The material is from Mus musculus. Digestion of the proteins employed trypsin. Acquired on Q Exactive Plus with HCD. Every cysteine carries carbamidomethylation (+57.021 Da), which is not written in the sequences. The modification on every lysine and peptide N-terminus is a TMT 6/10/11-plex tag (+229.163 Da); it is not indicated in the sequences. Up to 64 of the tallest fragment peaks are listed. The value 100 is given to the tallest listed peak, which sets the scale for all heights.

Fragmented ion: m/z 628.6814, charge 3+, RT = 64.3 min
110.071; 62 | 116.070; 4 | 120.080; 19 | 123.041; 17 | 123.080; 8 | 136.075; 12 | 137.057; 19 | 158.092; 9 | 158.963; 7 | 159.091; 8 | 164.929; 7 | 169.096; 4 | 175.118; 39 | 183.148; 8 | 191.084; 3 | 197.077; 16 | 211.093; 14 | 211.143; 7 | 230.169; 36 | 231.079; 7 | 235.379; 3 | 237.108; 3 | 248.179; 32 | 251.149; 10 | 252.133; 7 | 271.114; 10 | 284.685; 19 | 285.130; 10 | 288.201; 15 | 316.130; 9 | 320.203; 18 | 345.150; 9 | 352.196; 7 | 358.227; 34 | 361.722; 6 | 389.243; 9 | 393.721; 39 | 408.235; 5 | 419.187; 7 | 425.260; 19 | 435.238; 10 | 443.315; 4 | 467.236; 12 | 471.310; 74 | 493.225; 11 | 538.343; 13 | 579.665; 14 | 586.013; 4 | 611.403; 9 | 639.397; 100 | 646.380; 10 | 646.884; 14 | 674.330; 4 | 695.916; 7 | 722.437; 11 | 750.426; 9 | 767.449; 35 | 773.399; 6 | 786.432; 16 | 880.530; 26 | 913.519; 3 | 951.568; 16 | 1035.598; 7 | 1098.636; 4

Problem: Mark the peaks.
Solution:
* 175.118 = y1
* 288.201 = y2
* 425.260 = y3
* 538.343 = y4
* 767.449 = y6
* 880.530 = y7
* 951.568 = y8
* 358.227 = b1
* 471.310 = b2
* 639.397 = b4
* 786.432 = b5
* 158.092 = y1-NH3
* 408.235 = y3-NH3
* 750.426 = y6-NH3
* 722.437 = b5-CH4SO
* 443.315 = a2
* 611.403 = a4
* 169.096 = int(PA)
* 183.148 = int(LP-CO)
* 211.143 = int(LP)
* 251.149 = int(LH)
* 316.130 = int(PAM(ox))
* 352.196 = int(TLH)
* 110.071 = immonium H
* 230.169 = cleaved tag

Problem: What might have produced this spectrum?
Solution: QLPAM(ox)M(ox)ALQTLHLR (99%)

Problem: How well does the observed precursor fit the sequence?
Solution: Theory gives m/z 628.6847; the error is then -5.3 ppm.

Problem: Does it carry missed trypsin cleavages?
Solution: No, none.